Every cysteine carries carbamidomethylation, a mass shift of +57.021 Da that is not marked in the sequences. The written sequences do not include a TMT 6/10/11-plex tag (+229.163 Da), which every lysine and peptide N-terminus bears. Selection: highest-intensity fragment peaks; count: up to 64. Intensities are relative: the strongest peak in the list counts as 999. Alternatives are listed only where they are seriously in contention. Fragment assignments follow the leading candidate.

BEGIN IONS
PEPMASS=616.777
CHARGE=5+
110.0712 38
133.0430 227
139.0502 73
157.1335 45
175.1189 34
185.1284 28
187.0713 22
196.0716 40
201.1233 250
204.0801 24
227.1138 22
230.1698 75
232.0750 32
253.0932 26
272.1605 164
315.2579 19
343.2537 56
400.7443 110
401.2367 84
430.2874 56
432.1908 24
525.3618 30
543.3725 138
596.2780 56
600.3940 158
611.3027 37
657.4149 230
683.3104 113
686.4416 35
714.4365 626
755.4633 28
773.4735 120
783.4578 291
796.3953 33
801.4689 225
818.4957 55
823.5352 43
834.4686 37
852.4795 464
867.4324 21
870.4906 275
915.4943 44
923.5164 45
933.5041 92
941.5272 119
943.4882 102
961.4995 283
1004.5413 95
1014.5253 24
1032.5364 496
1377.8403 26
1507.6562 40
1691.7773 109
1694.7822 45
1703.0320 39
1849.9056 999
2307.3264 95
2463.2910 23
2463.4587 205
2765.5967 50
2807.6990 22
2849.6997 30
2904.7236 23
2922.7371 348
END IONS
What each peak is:
| m/z | ion |
|---|---|
| 175.1189 | y1 +R |
| 823.5352 | y5 |
| 1377.8403 | y11 |
| 343.2537 | b1 +L |
| 430.2874 | b2 +S |
| 1703.0320 | b10 |
| 315.2579 | a1 |
| 230.1698 | tag ion |
ID: LSSAAEKEAKPSIGSLPPKPR (prob. 90%)
Formula: C127[13C]16H243N31[15N]4O38; Calculated mass: 3078.8576 Da; Bond coverage: 5 of 20; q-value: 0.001; Source protein: Uncharacterized protein C6orf132 (C6orf132, Q5T0Z8); Protein positions: 574-594; Order taken from the database: S3-K10, P11-L16, P17-P20

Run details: The material is from Homo sapiens. Recorded for this sample: material: esophageal biopsy; multiplexed: Barrett's esophagus, paired adjacent normal and non-Barrett's control biopsies. The enzyme used for digestion was trypsin. Spectrometer: Q Exactive HF-X. Fragment m/z values are singly charged equivalents where a charge could be assigned, and as recorded otherwise.